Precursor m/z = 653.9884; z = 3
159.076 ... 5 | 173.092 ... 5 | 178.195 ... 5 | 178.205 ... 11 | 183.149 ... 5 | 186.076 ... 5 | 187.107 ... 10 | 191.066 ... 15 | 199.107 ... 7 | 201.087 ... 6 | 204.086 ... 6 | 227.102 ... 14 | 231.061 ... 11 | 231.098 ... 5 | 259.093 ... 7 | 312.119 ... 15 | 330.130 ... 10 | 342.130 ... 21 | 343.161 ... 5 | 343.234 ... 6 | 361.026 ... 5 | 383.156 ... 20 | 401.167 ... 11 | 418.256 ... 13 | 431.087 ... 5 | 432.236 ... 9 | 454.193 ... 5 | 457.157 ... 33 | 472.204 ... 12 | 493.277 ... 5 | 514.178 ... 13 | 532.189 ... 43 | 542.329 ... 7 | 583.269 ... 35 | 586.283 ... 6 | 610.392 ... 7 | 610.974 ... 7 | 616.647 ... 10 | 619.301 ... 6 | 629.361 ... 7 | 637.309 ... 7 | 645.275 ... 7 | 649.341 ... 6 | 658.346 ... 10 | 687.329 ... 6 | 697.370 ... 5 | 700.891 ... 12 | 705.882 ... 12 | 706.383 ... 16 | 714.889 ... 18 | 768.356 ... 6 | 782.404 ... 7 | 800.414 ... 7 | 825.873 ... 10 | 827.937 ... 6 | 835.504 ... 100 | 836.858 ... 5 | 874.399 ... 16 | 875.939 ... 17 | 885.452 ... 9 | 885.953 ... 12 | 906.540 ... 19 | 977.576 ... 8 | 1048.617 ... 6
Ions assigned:
532.189	y5
457.157	internal PEDD
342.130	internal PED
714.889	b13^2
706.383	b13-H2O^2 iso1
312.119	b3-NH3
191.066	y2
514.178	y5-H2O
705.882	b13-H2O^2
885.953	b16^2 iso1
658.346	b12^2
885.452	b16^2
645.275	y6
782.404	b7-H2O
800.414	b7
610.974	y17^3
586.283	b5
827.937	b15^2
687.329	b6
649.341	b12-H2O^2
201.087	b2
173.092	a2
Leading candidate: EAQKETLSKTAQLPEDDG (probable)
Modified residues: none | Theoretical neutral mass: 1958.9433 Da | Neutral mass: 1958.943 Da
Apparently also in the isolation window: EEAAAPGAPVAPVK (2+, m/z 653.85): b2 259.093, b3 330.130, y3 343.234, b4 401.167, b5 472.204, y6 610.392, y9 835.504, y10 906.540, y11 977.576, y12 1048.617

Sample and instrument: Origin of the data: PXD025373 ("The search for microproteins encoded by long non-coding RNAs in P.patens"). Species sampled: Physcomitrium patens. Peptidomic mass spectrometry of the moss Physcomitrella patens was used to validate translation of small open reading frames predicted in long non-coding RNAs. Conditions of this sample: material: gametophore; extract: endogenous peptides. Protease treatment was omitted before the peptides were measured. Mass spectrometer: Q Exactive HF. Fragmentation method: HCD.